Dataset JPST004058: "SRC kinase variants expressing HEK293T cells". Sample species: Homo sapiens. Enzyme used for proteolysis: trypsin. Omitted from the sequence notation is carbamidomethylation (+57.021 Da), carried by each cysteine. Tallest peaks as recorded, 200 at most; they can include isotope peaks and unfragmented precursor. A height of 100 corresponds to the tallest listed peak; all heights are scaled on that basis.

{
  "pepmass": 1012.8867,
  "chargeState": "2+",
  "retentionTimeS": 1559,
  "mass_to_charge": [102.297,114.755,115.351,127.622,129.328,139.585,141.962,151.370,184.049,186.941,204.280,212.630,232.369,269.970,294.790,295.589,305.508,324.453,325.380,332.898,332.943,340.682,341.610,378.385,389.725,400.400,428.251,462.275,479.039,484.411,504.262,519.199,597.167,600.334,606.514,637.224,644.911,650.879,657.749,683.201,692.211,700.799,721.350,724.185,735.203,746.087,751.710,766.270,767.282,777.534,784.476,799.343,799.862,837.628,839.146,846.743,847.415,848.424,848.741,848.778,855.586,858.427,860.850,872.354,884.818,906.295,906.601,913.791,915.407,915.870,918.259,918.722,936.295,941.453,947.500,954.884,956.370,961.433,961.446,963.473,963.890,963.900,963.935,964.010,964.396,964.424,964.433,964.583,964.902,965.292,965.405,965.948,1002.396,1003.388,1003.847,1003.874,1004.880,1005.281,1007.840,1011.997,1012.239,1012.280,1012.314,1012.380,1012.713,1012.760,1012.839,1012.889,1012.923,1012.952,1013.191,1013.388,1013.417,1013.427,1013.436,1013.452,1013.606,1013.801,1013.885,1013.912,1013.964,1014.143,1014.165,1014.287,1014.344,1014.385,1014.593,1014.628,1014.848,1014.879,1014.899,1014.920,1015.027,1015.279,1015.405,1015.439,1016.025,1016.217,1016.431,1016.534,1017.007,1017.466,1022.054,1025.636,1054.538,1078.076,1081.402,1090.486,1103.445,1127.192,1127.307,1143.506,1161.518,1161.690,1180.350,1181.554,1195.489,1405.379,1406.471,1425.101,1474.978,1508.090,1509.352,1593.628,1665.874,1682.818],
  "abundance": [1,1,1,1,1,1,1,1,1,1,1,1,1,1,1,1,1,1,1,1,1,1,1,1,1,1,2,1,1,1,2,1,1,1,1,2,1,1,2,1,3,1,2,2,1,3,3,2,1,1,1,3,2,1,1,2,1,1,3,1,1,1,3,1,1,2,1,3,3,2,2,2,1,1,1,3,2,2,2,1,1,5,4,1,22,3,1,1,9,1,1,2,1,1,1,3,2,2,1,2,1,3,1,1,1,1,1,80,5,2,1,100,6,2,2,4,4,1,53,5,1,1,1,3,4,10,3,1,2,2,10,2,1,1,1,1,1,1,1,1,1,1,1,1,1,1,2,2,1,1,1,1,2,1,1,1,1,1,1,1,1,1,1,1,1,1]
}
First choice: KET(ph)ES(ph)EAEDNLDDLEK (confidence 0.90)
Mods: phosphorylation on T3 and phosphorylation on S5; Chemical formula: C75H123N19O42P2; Calculated mass: 2023.7548 Da; Precursor error: +2.0 ppm; Explained intensity: 5%; Bond coverage: 6 of 15; From protein: Serine/arginine repetitive matrix protein 1 (SRRM1, Q8IYB3); Position in protein: 870-885; Observed mass: 2023.759 Da; Order not shown by the fragments: K1-S5, D9-L11, D13-K16
Assignments: y4 = 504.262, y8 = 961.446, y9 = 1090.486, y10 = 1161.518, b5 = 735.203, b11 = 1406.471, y10-H2O = 1143.506, b5-H3PO4 = 637.224, b6-H3PO4 = 766.270, b7-NH3 = 918.259, p-H3PO4²⁺ = 963.900, p-H2O²⁺ = 1003.874